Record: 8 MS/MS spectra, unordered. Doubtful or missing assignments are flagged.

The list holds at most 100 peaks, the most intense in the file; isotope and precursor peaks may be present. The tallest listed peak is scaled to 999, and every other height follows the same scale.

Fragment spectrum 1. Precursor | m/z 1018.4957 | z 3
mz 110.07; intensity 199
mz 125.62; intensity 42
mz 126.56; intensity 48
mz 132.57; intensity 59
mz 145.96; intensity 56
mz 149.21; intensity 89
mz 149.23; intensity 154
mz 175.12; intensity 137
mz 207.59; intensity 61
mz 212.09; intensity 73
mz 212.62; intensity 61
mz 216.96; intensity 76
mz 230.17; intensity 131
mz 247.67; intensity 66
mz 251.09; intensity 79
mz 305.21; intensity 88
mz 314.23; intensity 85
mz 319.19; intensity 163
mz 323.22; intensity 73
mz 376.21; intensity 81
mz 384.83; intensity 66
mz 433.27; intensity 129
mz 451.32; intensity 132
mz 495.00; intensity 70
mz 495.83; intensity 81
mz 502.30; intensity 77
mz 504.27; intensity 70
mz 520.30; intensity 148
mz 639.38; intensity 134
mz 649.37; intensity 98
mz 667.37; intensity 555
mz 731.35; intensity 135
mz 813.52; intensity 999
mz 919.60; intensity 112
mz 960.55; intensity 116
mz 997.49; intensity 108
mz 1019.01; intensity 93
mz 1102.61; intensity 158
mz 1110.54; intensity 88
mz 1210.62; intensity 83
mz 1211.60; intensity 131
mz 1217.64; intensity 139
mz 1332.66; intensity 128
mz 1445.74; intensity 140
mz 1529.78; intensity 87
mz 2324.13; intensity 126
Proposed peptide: [+304.2071]-QSFPPVC[+45.9877]THNM[+15.9949]LDDSSDPILTTIR
Est. probability: 0.90
Precursor neutral mass: 3052.465 Da
Peak annotations:
110.07	immonium H
175.12	y1+
305.21	cleaved tag
433.27	b1+
502.30	b2-H2O+
520.30	b2+
639.38	a3+
649.37	b3-H2O+
667.37	b3+
731.35	b10++
813.52	y7+
960.55	b6+
1102.61	y10+
1217.64	y11+
1332.66	y12+
1445.74	y13+

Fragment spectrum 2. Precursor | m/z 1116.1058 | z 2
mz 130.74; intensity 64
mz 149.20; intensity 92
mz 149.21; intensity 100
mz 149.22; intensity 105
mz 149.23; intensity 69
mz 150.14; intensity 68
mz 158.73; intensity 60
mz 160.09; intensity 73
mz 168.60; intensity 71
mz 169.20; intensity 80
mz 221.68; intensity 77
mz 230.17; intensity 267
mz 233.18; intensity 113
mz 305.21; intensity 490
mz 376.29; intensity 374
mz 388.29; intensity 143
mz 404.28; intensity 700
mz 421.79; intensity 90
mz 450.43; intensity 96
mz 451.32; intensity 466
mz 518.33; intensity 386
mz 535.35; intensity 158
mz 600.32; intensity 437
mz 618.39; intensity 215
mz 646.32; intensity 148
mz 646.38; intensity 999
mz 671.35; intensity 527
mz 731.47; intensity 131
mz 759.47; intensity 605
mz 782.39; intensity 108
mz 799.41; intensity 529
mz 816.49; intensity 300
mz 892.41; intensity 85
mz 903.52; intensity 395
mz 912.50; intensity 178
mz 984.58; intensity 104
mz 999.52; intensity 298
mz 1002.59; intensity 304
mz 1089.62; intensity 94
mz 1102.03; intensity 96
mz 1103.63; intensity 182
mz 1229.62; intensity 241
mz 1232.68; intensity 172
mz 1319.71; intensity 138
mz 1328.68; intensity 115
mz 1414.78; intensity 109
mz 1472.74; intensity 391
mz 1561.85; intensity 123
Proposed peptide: [+304.2071]-VNQIGSVTESLQAC[+45.9877]K[+304.2071]
Est. probability: 0.45
Close rivals: [+304.2071]-VNQIGSVTESIQAC[+45.9877]K[+304.2071] - 0.45
The sequence fits with Ile and with Leu.
Precursor neutral mass: 2230.197 Da
Peak annotations (first sequence):
305.21	cleaved tag
376.29	a1+
404.28	b1+
451.32	y1+
518.33	b2+
600.32	y2+
618.39	a3+
646.38	b3+
671.35	y3+
731.47	a4+
759.47	b4+
782.39	y4-NH3+
799.41	y4+
816.49	b5+
903.52	b6+
912.50	y5+
984.58	b7-H2O+
999.52	y6+
1002.59	b7+
1103.63	b8+
1229.62	y8+
1232.68	b9+
1319.71	b10+
1328.68	y9+
1414.78	b11-H2O+
1472.74	y11+

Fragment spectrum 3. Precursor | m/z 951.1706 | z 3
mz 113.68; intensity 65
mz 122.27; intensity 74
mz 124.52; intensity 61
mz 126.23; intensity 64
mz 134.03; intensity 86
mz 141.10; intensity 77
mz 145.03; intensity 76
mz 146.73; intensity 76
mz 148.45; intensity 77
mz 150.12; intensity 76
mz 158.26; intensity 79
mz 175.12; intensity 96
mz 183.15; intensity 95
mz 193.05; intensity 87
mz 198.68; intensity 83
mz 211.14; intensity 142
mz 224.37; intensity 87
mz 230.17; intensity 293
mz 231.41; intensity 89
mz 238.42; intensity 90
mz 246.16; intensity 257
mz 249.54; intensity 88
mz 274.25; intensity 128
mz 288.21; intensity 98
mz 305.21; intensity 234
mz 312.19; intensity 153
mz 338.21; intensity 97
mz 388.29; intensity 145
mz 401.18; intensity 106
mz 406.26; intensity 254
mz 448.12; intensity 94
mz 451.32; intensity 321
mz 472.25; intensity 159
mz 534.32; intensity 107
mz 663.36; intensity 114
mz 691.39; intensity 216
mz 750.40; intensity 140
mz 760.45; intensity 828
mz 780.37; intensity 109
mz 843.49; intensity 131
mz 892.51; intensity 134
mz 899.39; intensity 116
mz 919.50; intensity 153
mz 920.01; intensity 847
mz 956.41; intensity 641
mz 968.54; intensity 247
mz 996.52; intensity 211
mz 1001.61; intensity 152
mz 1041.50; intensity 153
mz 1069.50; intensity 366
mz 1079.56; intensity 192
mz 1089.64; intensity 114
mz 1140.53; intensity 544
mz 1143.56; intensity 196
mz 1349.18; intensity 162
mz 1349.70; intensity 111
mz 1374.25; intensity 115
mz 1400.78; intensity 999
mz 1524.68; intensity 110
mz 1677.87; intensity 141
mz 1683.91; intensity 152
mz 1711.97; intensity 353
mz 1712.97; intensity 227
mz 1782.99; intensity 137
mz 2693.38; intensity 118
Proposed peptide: [+304.2071]-TQESC[+45.9877]GIAPLTPSQSPK[+304.2071]PEAR
Est. probability: 0.90
Precursor neutral mass: 2850.490 Da
Peak annotations:
175.12	y1+
246.16	y2+
305.21	cleaved tag
312.19	int PLT
406.26	b1+
472.25	y4+
534.32	b2+
663.36	b3+
750.40	b4+
899.39	b5+
956.41	b6+
968.54	y16-NH3++
1001.61	y6+
1041.50	a7+
1069.50	b7+
1140.53	b8+
1400.78	y10+
1711.97	y13+
1712.97	y13+ isotope
1782.99	y14+

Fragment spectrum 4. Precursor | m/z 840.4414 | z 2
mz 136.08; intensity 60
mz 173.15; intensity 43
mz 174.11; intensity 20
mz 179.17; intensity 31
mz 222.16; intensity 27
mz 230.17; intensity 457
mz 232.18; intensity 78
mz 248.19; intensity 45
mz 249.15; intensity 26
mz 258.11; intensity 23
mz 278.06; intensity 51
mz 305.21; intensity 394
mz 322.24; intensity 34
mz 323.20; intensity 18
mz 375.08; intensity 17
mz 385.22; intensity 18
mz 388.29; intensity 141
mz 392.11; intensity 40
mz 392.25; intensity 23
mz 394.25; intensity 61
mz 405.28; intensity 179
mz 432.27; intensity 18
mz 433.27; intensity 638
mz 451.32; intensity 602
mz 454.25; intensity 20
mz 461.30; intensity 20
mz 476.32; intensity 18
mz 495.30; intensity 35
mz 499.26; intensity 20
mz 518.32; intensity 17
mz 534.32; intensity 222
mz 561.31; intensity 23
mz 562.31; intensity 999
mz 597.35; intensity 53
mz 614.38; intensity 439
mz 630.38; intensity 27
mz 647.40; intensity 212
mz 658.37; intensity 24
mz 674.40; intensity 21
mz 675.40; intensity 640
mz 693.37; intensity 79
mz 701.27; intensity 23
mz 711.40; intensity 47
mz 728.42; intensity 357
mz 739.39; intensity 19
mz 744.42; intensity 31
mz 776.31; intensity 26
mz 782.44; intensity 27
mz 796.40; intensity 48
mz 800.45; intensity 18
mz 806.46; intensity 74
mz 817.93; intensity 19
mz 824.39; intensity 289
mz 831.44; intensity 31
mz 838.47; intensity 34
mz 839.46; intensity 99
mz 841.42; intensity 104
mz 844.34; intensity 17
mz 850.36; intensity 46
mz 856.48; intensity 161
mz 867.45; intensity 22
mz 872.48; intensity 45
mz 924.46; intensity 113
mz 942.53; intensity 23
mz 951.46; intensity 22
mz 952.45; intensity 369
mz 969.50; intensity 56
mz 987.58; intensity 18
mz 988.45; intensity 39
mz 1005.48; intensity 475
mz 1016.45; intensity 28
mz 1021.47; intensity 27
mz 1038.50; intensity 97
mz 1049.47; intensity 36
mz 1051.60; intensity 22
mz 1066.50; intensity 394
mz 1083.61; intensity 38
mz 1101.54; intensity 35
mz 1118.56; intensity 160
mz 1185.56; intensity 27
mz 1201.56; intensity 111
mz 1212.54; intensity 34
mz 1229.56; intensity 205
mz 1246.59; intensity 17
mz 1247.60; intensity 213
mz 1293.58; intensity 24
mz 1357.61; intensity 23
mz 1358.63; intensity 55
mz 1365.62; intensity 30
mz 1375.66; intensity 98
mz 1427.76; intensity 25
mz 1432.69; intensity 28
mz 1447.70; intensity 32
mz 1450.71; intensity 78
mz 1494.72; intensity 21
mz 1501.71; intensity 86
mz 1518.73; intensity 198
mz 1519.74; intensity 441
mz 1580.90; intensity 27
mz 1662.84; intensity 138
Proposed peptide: [+304.2071]-QEIC[+45.9877]QNYK[+304.2071]
Est. probability: 0.90
Precursor neutral mass: 1678.868 Da
Peak annotations:
136.08	immonium Y
278.06	int C[+45.9877]Q
305.21	cleaved tag
392.11	int C[+45.9877]QN
405.28	a1+
433.27	b1+
451.32	y1+
534.32	a2+
562.31	b2+
597.35	y2-NH3+
614.38	y2+
647.40	a3+
658.37	b3-NH3+
675.40	b3+
711.40	y3-NH3+
728.42	y3+
796.40	a4+
824.39	b4+
831.44	parent-H2O++
838.47	y4-H2O+
856.48	y4+
924.46	a5+
952.45	b5+
988.45	y5-NH3+
1005.48	y5+
1038.50	a6+
1049.47	b6-NH3+
1066.50	b6+
1101.54	y6-NH3+
1118.56	y6+
1201.56	a7+
1212.54	b7-NH3+
1229.56	b7+
1247.60	y7+

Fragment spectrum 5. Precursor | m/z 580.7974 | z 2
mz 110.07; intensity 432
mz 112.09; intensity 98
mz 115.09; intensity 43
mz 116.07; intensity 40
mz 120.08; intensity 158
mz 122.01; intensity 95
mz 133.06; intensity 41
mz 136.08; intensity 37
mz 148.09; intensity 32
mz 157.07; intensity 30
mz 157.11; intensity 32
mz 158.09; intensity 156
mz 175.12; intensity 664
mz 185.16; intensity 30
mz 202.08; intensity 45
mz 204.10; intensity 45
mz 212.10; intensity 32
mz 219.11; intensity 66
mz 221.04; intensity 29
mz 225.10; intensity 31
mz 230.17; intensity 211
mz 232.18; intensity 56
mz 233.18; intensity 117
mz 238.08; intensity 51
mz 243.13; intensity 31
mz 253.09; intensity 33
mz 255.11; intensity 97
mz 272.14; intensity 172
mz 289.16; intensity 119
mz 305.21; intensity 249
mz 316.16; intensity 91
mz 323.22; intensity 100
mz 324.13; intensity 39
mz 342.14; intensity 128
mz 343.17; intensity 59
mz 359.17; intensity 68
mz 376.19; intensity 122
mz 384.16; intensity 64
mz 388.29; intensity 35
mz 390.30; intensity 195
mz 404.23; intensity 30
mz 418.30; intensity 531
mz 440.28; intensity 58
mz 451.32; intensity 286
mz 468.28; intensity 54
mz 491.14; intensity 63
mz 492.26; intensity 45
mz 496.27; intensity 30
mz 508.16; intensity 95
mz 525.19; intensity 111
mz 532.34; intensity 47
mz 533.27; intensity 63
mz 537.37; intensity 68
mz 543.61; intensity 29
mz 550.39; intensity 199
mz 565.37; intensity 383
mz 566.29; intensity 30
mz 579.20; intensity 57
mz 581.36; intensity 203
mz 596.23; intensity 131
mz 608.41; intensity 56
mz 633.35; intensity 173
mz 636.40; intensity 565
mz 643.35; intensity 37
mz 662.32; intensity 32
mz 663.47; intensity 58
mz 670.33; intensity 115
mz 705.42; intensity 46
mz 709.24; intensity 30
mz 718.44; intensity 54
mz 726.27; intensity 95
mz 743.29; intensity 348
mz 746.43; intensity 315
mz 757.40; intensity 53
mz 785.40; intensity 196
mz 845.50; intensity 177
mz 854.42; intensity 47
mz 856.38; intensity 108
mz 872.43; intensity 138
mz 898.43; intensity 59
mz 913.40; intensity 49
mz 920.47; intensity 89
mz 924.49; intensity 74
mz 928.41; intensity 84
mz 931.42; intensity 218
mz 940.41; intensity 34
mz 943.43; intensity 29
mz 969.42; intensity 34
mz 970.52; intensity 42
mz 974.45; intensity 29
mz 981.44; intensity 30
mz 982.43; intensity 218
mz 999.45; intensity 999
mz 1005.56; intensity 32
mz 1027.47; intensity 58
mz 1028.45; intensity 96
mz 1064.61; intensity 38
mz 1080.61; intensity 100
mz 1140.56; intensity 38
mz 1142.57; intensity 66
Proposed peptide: [+304.2071]-LFAC[+45.9877]SNR
Est. probability: 0.90
Precursor neutral mass: 1159.580 Da
Peak annotations:
112.09	immonium R-NH3
120.08	immonium F
157.11	y1-H2O+
158.09	y1-NH3+
175.12	y1+
272.14	y2-NH3+
289.16	y2+
305.21	cleaved tag
359.17	y3-NH3+
376.19	y3+
390.30	a1+
418.30	b1+
508.16	y4-NH3+
525.19	y4+
537.37	a2+
565.37	b2+
596.23	y5+
608.41	a3+
636.40	b3+
726.27	y6-NH3+
743.29	y6+
757.40	a4+
785.40	b4+
854.42	b5-H2O+
872.43	b5+

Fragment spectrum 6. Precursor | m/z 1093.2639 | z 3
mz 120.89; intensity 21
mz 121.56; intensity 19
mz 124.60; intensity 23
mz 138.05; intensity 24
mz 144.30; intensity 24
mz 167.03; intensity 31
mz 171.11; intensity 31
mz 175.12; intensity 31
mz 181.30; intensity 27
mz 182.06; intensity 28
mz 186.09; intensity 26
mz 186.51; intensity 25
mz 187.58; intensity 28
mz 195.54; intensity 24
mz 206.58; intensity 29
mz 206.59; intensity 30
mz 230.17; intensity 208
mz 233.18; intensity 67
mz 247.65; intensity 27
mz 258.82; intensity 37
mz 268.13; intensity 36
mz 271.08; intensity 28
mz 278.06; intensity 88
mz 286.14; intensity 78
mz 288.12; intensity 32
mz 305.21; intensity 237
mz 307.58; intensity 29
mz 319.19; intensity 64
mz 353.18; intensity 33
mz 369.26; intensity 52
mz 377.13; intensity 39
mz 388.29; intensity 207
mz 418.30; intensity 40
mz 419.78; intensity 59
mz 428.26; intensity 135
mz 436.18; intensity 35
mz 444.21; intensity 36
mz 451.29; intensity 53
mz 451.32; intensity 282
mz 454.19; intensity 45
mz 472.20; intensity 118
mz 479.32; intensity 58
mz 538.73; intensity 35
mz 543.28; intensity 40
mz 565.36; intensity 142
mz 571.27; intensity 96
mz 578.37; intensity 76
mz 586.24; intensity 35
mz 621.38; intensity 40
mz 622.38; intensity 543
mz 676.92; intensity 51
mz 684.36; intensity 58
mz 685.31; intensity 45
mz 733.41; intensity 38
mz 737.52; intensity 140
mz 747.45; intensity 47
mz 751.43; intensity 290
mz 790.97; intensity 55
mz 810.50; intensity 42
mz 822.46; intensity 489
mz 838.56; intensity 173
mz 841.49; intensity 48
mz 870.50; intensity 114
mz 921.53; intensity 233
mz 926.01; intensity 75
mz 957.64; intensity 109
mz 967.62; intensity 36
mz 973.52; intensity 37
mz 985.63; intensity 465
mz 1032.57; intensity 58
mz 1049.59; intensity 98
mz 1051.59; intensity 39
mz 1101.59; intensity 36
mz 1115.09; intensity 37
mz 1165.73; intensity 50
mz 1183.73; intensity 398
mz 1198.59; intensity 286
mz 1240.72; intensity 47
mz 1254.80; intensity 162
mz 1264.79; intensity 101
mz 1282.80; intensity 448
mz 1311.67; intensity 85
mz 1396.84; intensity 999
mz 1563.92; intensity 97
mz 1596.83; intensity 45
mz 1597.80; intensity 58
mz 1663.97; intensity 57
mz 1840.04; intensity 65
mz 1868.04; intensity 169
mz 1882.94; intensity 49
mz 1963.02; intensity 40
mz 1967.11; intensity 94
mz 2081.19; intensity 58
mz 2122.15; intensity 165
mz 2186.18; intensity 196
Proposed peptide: [+304.2071]-K[+304.2071]TFPTVNPSTGEVIC[+45.9877]QVAEGNK[+304.2071]
Est. probability: 0.90
Precursor neutral mass: 3276.770 Da
Peak annotations:
171.11	int VA
268.13	int PST-H2O
278.06	int C[+45.9877]Q
286.14	int PST
288.12	int TGE
305.21	cleaved tag
369.26	b1++
377.13	int C[+45.9877]QV
419.78	b2++
451.32	y1+
472.20	int PSTGE
565.36	y2+
571.27	int PSTGEV
622.38	y3+
733.41	y4-H2O+
737.52	b1+
747.45	b8++
751.43	y4+
790.97	b9++
822.46	y5+
838.56	b2+
841.49	b10++
921.53	y6+
926.01	b12-NH3++
957.64	a3+
967.62	b3-H2O+
985.63	b3+
1049.59	y7+
1165.73	b5-H2O+
1183.73	b5+
1198.59	y8+
1254.80	a6+
1264.79	b6-H2O+
1282.80	b6+
1311.67	y9+
1396.84	b7+
1663.97	b10-H2O+
1840.04	a12+
1868.04	b12+
1967.11	b13+

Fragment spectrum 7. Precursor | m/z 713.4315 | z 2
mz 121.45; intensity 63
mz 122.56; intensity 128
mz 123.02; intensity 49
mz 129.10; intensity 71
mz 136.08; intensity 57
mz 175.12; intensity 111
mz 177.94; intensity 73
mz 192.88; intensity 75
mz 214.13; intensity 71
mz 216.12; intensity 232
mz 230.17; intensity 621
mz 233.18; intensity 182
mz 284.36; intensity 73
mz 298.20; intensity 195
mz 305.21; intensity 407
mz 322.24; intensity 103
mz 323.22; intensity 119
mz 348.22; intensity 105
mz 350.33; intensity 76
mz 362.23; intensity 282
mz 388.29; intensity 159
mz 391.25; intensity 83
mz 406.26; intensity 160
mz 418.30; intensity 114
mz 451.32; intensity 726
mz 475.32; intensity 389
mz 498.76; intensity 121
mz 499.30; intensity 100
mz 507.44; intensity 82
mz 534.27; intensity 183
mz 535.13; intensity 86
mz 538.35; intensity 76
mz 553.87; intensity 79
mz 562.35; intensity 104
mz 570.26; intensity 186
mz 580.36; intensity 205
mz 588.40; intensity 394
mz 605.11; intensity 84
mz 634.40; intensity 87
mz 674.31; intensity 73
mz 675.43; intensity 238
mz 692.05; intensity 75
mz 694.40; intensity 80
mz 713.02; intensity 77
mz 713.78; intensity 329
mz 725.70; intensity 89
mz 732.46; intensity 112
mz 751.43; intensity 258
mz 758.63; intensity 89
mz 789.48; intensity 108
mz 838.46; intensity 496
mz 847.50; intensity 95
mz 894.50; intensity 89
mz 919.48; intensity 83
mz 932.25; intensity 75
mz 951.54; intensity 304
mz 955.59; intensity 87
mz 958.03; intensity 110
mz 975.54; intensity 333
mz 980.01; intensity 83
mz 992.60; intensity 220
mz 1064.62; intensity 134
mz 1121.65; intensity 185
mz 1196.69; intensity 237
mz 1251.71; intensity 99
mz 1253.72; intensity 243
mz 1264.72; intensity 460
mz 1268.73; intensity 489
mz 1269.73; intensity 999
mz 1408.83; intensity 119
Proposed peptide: (+304.21)-GLLSGNEK(+304.21)
Est. probability: 0.95
Chemical formula: C50[13C]14H110N12[15N]4O19
Precursor mass error: +0.0 ppm
Cleavages seen: 7 of 7
Precursor neutral mass: 1424.848 Da
Peak annotations:
305.21	cleaved tag
362.23	b1+
451.32	y1+
475.32	b2+
562.35	y2-H2O+
580.36	y2+
588.40	b3+
675.43	b4+
694.40	y3+
732.46	b5+
751.43	y4+
838.46	y5+
951.54	y6+
975.54	b7+
1064.62	y7+

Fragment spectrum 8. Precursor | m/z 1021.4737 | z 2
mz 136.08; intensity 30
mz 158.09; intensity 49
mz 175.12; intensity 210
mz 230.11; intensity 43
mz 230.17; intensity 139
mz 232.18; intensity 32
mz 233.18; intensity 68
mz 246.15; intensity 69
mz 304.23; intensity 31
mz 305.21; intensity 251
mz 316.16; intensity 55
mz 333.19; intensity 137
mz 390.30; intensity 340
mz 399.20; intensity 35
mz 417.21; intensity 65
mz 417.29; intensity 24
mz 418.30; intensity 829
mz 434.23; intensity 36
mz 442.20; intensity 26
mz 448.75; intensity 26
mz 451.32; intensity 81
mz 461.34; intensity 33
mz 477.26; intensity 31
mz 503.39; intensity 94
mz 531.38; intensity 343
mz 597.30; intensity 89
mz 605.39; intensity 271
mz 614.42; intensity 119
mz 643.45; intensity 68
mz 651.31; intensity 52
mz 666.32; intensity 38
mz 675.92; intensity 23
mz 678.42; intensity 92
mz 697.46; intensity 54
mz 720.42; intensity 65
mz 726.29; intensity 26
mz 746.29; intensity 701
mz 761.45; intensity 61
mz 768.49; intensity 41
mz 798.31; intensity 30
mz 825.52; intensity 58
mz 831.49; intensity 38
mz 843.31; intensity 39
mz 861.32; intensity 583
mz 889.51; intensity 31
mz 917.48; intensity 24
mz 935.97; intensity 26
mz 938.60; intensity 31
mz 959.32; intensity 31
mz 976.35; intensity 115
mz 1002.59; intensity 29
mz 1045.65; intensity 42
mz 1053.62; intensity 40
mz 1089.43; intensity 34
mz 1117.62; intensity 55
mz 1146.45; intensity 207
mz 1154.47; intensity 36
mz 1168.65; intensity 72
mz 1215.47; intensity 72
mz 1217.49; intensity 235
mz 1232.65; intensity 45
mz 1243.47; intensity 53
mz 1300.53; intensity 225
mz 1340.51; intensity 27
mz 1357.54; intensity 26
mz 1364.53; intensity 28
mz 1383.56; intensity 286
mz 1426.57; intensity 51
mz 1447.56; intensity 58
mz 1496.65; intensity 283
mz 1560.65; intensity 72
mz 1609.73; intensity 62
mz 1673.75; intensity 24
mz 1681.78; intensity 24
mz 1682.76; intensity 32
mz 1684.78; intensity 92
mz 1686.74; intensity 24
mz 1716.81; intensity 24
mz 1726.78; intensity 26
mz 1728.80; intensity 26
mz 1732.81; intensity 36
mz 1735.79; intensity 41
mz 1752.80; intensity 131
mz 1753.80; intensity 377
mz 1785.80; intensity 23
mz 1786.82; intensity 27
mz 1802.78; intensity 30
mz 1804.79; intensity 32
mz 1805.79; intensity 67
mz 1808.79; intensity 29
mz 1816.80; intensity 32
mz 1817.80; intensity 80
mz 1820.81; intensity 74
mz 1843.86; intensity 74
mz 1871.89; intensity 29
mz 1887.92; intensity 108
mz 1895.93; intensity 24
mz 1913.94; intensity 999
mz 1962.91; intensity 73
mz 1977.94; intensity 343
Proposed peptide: [+304.2071]-LLM[+15.9949]M[+15.9949]AGIDDC[+45.9877]YTSAR
Est. probability: 0.90
Precursor neutral mass: 2040.933 Da
Peak annotations:
136.08	immonium Y
158.09	y1-NH3+
175.12	y1+
246.15	y2+
305.21	cleaved tag
316.16	y3-NH3+
333.19	y3+
390.30	a1+
417.21	y4-NH3+
418.30	b1+
434.23	y4+
503.39	a2+
531.38	b2+
597.30	y5+
614.42	b3-CH4SO+
678.42	b3+
746.29	y6+
761.45	b4-CH4SO+
843.31	y7-H2O+
861.32	y7+
889.51	b6-CH4SO+
959.32	y8-NH3+
976.35	y8+
1002.59	b7-CH4SO+
1089.43	y9+
1117.62	b8-CH4SO+
1146.45	y10+
1217.49	y11+
1232.65	b9-CH4SO+
1300.53	y12-CH4SO+
1364.53	y12+
1447.56	y13-CH4SO+
1560.65	y14-CH4SO+

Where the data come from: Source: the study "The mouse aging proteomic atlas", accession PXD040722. Material from Mus musculus was analysed. For digestion, trypsin was used. MS instrument: Orbitrap Fusion Lumos.